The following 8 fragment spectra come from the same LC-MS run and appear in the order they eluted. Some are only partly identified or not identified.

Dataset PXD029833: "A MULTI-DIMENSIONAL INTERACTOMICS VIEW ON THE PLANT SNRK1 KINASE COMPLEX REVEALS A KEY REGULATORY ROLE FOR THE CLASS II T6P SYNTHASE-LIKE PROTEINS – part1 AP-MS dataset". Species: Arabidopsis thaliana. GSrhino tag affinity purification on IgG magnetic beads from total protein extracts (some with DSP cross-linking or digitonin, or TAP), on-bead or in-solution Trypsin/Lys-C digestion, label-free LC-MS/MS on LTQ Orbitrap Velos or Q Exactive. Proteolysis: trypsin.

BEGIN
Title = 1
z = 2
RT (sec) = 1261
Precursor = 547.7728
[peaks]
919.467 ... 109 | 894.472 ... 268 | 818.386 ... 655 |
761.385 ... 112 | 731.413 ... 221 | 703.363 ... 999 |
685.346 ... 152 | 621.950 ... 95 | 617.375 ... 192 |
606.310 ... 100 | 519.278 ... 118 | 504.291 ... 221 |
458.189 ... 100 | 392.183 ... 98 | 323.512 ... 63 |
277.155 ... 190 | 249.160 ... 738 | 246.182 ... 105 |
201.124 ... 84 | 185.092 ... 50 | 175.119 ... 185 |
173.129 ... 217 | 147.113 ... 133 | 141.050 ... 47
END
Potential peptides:
- YLDPSTGDVK 0.99
Cleavages seen: 6 of 9
Peak assignments:
ion	m/z
y_1	147.11
y_2	246.18
y_5	519.28
y_6	606.31
y_7	703.36
y_8	818.39
b_2	277.16
b_3	392.18
y_7-18	685.35
a_2	249.16
internal PS	185.09
internal PSTGD	458.19

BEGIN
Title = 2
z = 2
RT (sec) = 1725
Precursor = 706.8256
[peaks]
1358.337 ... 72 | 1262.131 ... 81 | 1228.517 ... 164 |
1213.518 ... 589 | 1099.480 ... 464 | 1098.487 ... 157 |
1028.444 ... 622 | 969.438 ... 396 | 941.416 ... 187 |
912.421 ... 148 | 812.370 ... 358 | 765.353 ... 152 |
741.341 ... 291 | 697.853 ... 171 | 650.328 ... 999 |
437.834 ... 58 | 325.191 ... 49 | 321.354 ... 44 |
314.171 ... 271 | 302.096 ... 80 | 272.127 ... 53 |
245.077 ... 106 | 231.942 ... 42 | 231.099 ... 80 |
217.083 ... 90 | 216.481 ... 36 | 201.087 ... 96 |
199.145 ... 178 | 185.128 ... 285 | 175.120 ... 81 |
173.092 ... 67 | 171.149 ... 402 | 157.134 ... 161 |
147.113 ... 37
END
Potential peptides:
- LAEASEASNFSMR 0.99
Cleavages seen: 7 of 12
Peak assignments:
ion	m/z
y_1	175.12
y_6	741.34
y_7	812.37
y_8	941.42
y_9	1028.44
y_10	1099.48
y_11	1228.52
b_2	185.13
b_3	314.17
a_2	157.13
internal AE-28	173.09
internal AE	201.09
internal SE	217.08
internal AEA	272.13

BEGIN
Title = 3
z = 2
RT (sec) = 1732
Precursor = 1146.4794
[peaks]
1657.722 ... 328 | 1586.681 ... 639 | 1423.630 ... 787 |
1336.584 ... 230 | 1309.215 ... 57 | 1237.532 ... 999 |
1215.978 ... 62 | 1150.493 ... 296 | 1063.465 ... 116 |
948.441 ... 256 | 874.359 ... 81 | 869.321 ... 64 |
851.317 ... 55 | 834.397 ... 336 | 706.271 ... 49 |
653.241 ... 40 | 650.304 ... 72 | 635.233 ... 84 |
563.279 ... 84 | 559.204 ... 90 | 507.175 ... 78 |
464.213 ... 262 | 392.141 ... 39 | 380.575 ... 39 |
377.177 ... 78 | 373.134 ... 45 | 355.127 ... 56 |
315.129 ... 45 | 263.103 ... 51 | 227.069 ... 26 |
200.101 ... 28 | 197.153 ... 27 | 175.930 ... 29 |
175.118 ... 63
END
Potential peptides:
- FDEDQAYSVSSDNPSSVSSDR 0.99
Cleavages seen: 17 of 20
Peak assignments:
ion	m/z
y_1	175.12
y_3	377.18
y_4	464.21
y_5	563.28
y_6	650.30
y_8	834.40
y_9	948.44
y_10	1063.47
y_11	1150.49
y_12	1237.53
y_13	1336.58
y_14	1423.63
y_15	1586.68
y_16	1657.72
b_2	263.10
b_3	392.14
b_4	507.18
b_5	635.23
b_6	706.27
b_7	869.32
b_7-18	851.32
internal DQA	315.13
internal EDQ-18	355.13
internal EDQ	373.13

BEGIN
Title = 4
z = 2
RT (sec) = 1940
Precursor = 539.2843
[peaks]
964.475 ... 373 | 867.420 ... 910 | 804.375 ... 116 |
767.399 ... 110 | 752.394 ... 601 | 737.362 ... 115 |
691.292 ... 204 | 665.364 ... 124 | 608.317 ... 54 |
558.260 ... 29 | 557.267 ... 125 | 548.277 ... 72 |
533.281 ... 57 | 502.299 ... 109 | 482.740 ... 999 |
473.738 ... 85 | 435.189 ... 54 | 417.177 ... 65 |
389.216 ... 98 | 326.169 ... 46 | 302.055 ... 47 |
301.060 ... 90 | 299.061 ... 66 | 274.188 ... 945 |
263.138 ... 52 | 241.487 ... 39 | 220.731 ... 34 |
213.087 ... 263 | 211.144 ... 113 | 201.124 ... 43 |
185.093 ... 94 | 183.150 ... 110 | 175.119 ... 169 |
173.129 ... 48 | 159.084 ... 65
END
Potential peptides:
- LPDSYLDVR 0.99
Cleavages seen: 8 of 8
Peak assignments:
ion	m/z
y_1	175.12
y_2	274.19
y_3	389.22
y_4	502.30
y_5	665.36
y_6	752.39
y_7	867.42
y_8	964.48
y_8^2	482.74
b_2	211.14
b_3	326.17
b_7	804.38
y_8-18^2	473.74
b_5-18	558.26
a_2	183.15
internal PD-28	185.09
internal PD	213.09
internal PDSYLD	691.29

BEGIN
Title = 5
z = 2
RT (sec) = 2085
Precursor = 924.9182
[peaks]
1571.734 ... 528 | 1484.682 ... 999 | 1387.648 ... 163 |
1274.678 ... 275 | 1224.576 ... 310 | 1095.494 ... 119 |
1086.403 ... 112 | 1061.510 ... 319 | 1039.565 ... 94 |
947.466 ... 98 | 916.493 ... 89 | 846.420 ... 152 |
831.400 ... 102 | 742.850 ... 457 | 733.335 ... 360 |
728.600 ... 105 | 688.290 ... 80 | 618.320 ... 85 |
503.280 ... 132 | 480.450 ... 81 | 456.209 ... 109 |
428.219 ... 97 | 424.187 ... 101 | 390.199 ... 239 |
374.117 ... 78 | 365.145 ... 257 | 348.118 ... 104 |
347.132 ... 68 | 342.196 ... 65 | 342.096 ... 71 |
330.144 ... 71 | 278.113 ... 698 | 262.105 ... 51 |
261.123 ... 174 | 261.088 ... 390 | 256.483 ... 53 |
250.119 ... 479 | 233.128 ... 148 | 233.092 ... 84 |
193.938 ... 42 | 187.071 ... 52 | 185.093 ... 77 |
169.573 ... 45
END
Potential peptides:
- NYSPYYNTIDDLKDQ 0.99
Cleavages seen: 11 of 14
Peak assignments:
ion	m/z
y_2	262.11
y_3	390.20
y_4	503.28
y_6	733.34
y_7	846.42
y_8	947.47
y_9	1061.51
y_10	1224.58
y_11	1387.65
y_12	1484.68
y_12^2	742.85
y_13	1571.73
b_2	278.11
b_3	365.15
b_2-17	261.09
b_3-18	347.13
b_3-17	348.12
a_2	250.12
internal SP	185.09
internal PY-28	233.13
internal PY	261.12
internal PYY	424.19

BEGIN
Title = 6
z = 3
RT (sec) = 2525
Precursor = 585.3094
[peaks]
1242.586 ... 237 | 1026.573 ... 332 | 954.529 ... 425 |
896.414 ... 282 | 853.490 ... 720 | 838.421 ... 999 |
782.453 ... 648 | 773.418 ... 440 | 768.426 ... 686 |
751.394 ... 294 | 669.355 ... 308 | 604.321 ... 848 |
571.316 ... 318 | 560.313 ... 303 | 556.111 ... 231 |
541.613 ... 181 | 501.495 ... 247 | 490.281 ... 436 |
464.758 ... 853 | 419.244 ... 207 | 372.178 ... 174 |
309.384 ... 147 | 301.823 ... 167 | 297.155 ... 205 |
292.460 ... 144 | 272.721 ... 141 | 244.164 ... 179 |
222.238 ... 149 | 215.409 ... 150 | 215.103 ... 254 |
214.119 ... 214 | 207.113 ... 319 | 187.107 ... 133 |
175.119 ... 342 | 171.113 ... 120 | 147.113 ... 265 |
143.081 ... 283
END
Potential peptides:
- ASGLKPDVFSFNAMIR selected as M+1 0.99
Cleavages seen: 8 of 15
Peak assignments:
ion	m/z
y_1	175.12
y_3	419.24
y_4	490.28
y_5	604.32
y_6	751.39
y_7	838.42
b_7	669.36
b_8	768.43

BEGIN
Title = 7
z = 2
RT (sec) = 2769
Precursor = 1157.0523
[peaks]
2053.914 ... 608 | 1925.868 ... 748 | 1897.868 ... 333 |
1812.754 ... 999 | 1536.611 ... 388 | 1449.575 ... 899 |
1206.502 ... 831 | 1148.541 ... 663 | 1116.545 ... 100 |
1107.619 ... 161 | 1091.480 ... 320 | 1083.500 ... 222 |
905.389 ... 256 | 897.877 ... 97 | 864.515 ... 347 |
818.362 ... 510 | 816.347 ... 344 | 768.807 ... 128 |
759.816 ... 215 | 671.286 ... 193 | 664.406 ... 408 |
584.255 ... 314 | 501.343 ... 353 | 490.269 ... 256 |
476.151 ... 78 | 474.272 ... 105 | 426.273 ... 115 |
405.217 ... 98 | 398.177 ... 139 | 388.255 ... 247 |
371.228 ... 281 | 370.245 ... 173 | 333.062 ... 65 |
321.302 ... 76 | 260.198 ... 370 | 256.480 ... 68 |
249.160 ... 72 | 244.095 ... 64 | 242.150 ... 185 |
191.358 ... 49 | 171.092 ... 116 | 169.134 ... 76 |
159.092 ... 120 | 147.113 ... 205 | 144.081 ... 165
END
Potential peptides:
- RN[Ammonia-loss]GSWSFSWDQDSLYLQLK 0.70
- another sequence or form 0.30
Peak assignments:
ion	m/z
y_1	147.11
y_2	260.20
y_3	388.26
y_4	501.34
y_5	664.41
y_7	864.52
y_9	1107.62
b_4	398.18
b_5	584.26
b_6	671.29
b_7	818.36
b_8	905.39
b_9	1091.48
b_10	1206.50
b_12	1449.58
b_13	1536.61
b_13^2	768.81
b_15	1812.75
b_16	1925.87
b_17	2053.91
y_3-18	370.25
y_3-17	371.23
b_13-18^2	759.82
b_14-18^2	816.35
b_15-18^2	897.88
parent-17^2	1148.54
internal LQ	242.15
Imm-W	159.09

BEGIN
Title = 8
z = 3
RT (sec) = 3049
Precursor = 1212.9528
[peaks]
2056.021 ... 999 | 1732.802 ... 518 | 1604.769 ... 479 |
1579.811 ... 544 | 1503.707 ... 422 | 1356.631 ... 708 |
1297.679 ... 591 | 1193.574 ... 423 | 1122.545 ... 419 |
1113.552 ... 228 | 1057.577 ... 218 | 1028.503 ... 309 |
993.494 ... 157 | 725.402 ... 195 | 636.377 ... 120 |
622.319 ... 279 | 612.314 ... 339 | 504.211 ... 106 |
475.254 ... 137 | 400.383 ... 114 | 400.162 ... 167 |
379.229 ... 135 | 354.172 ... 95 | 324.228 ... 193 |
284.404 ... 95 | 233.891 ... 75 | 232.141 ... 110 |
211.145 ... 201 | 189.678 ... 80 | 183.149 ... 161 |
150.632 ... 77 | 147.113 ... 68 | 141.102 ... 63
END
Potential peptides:
- FDHIVIETTGLANPAPIIQTFYAEEEIFNDVK selected as M+2 0.99
Cleavages seen: 16 of 31
Peak assignments:
ion	m/z
y_1	147.11
y_4	475.25
y_5	622.32
y_8	993.49
y_9	1122.55
y_10	1193.57
y_11	1356.63
y_12	1503.71
y_13	1604.77
y_14	1732.80
y_17	2056.02
y_17^2	1028.50
b_3	400.16
b_5	612.31
b_6	725.40
b_10	1113.55
b_12	1297.68
b_15	1579.81
b_20-18^2	1057.58
internal PI-28	183.15
internal PI	211.15
internal PII	324.23